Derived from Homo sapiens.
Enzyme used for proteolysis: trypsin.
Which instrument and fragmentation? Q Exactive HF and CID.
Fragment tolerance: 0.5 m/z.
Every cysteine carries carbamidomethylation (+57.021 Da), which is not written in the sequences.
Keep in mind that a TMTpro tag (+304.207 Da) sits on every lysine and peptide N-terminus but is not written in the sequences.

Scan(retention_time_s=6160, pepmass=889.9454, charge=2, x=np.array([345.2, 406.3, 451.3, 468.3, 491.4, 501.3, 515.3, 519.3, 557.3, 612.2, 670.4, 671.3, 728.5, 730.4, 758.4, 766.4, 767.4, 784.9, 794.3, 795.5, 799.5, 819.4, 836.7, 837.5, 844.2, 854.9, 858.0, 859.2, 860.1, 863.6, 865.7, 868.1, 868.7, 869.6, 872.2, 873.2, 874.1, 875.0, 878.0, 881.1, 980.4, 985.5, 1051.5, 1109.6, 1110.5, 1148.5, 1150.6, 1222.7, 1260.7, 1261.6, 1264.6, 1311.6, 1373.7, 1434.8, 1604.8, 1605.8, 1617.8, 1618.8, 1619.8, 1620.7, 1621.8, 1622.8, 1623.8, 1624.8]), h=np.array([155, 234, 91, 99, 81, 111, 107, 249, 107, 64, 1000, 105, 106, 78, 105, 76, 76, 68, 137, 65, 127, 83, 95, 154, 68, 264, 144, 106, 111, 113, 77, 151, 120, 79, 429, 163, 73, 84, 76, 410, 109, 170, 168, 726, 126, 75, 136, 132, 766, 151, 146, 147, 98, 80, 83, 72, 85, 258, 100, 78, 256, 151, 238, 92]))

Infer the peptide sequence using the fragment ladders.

The precursor ion at m/z 889.9454 carries charge 2+, so its neutral mass is 1777.876 Da.

y series | from C-terminus | start H2O + H+ (19.018):
y(n) 515.3: +496.3 = an open gap
y(n) 728.5: +213.2 = possibly G + R, or N + V (order not shown)
y(n) 799.5: +71.0 = A
y(n) 985.5: +186.0 = W
y(n) 1148.5: +163.0 = Y
y(n) 1311.6: +163.1 = Y
Remaining mass between the last y ion and MH+: 467.3 = Y with the terminal +304.21

b series, reading in from the N-terminus, initial value a proton (1.007):
b1 468.3: +467.3 = Y with the terminal +304.21
b3 794.3: +326.0 = a gap consistent with Y + Y
b4 980.4: +186.1 = W
b5 1051.5: +71.1 = A
b6 1150.6: +99.1 = V
b7 1264.6: +114.0 = N
b(n) 1604.8: +340.2 = an open gap
Final b -> MH+ less water: 156.1 = R

Partial sequence: YYYWAVN(340.2 Da)R.

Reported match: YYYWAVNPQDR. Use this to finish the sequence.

340.2 Da is PQD, whose residues add up to 340.138.
Its calculated mass is 1777.875 Da, and the precursor gives 1777.876.

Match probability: 99%
Peak annotations: b1 (468.3), y4 (515.3), y5-NH3 (612.2), y6 (728.5), a3 (766.4), b3 (794.3), b3 13C (795.5), y7 (799.5), p-H2O²⁺ (881.1), b4 (980.4), y8 (985.5), b5 (1051.5), y9 (1148.5), b6 (1150.6), b7 (1264.6), y10 (1311.6), b10 (1604.8), b10 13C (1605.8)